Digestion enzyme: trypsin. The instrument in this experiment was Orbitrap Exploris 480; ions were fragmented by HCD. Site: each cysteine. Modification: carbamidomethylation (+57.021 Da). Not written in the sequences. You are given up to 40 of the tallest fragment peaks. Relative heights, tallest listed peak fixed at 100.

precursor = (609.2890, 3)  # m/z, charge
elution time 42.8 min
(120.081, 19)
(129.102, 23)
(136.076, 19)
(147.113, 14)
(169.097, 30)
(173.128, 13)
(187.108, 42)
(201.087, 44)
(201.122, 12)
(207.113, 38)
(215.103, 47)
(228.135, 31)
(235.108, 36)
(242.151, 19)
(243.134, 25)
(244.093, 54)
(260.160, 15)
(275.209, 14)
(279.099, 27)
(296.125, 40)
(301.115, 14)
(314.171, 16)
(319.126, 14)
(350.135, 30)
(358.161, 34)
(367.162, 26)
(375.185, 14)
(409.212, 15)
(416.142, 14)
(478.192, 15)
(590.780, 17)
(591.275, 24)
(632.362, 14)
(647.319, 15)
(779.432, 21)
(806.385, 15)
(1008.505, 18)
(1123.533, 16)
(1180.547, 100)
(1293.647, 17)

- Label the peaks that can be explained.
  147.113 [y1 +K], 275.209 [y2 +K], 632.362 [y5 +EEV], 779.432 [y6 +F], 1008.505 [y8 +ND], 1123.533 [y9 +D], 1180.547 [y10 +G], 590.780 [y10^2+], 1293.647 [y11 +I], 647.319 [y11^2+], 806.385 [y15^2+], 215.103 [b2 +VD], 129.102 [y1-H2O], 187.108 [a2], 319.126 [SSGS internal], 358.161 [EEV internal], 120.081 [F immonium]

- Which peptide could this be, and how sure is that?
  VDSSGSIGDNDFEEVKK
Probability correct: 99%

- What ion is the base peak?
  The ion y10 gives the peak at m/z 1180.547; it corresponds to the last 10 residues (GDNDFEEVKK), charge 1+.

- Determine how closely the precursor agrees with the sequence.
  The calculated value is m/z 609.2865, and the resulting error is +4.1 ppm.

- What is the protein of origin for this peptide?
  Collagen alpha-6(VI) chain isoform X1 (LOC100535278, A0AC58H351), residues 244 to 260.

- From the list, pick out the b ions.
  b2.